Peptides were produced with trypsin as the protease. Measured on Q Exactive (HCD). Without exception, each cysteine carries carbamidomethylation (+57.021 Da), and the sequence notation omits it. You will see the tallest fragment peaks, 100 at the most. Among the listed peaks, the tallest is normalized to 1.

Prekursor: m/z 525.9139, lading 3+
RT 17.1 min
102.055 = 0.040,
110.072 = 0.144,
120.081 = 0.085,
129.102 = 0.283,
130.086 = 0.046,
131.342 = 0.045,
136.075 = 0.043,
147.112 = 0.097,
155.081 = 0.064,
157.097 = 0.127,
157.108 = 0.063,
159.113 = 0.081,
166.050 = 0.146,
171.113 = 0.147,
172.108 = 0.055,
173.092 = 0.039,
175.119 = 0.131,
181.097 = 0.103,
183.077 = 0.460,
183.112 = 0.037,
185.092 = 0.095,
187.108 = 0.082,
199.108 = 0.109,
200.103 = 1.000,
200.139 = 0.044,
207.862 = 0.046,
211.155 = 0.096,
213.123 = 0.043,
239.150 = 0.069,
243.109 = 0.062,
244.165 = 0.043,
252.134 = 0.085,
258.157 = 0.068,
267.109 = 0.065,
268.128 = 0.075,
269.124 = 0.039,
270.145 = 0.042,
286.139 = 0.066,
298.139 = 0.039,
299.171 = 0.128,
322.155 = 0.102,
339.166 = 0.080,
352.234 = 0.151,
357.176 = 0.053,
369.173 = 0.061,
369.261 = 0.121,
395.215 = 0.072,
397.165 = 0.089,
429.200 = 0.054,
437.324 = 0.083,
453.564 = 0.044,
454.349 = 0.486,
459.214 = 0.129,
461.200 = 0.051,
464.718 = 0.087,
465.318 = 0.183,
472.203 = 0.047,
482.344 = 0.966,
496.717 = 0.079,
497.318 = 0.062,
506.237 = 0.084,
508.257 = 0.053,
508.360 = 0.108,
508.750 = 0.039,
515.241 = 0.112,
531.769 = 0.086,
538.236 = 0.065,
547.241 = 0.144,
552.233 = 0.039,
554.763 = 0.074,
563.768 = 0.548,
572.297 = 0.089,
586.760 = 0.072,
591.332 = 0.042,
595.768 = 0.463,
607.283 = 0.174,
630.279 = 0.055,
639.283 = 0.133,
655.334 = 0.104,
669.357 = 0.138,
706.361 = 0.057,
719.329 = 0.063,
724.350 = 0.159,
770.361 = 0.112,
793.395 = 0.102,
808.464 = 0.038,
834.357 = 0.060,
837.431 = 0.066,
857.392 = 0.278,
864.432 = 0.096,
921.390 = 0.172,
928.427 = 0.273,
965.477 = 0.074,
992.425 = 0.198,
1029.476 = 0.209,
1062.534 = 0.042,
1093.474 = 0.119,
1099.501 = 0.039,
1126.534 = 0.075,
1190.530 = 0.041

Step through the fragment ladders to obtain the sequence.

The precursor ion (m/z 525.9139, charge 3+) has a neutral mass of 1574.720 Da.

Series: y; read from: C-terminus; start: water plus a proton (19.018):
y1 175.119: +156.101 = R
y2 322.155: +147.036 = M(+15.99)
y3 459.214: +137.059 = H
y4 572.297: +113.083 = L/I
y5 719.329: +147.032 = M(+15.99)
y6 834.357: +115.028 = D
y7 921.390: +87.033 = S
y8 992.425: +71.035 = A
y9 1093.474: +101.049 = T
y10 1190.530: +97.056 = P
Whole peptide (MH+) minus the last y ion: 385.20 = a gap (residues unknown)

The b ladder begins at 1.007 (a proton) and is read from the N-terminus:
b2 200.103: +199.096 = possibly A + Q (order not shown)
b3 299.171: +99.068 = V
b ion 655.334: +356.163 = a gap (residues unknown)
b ion 857.392: +202.058 = possibly A + M, or D + S (order not shown)

b 299.171 plus y 1190.530 differs from the neutral mass plus two protons by 87.03 = S

Sequence with mass gaps: [gap 199.096]VSPTASDM[Oxidation]LHM[Oxidation]R. L is written for L/I.

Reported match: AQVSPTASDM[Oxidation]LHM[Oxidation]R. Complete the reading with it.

The gap of 199.096 is AQ, calculated 199.096.
The peptide's calculated mass is 1574.718 Da.

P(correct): 0.99
Assignments:
imm(H) 110.072
y1-18 157.108
a2 172.108
y1 175.119
b2-17 183.077
b2 200.103
PTA-18 internal 252.134
y2-64 258.157
SPT-18 internal 268.128
PTA internal 270.145
SPT internal 286.139
b3 299.171
y2 322.155
SPTA internal 357.176
b4-17 369.173
y3-64 395.215
y7-64^2+ 429.200
y3 459.214
y7^2+ 461.200
y8-64^2+ 464.718
PTASD internal 472.203
y8^2+ 496.717
y9-64^2+ 515.241
y9-18^2+ 538.236
y9^2+ 547.241
y10-64^2+ 563.768
y4 572.297
y10-18^2+ 586.760
y10^2+ 595.768
y11-64^2+ 607.283
y11-18^2+ 630.279
y11^2+ 639.283
b7 655.334
y5 719.329
y6-64 770.361
y6 834.357
b9 857.392
y7 921.390
y8-64 928.427
y8 992.425
y9-64 1029.476
y9 1093.474
b11-18 1099.501
y10-64 1126.534
y10 1190.530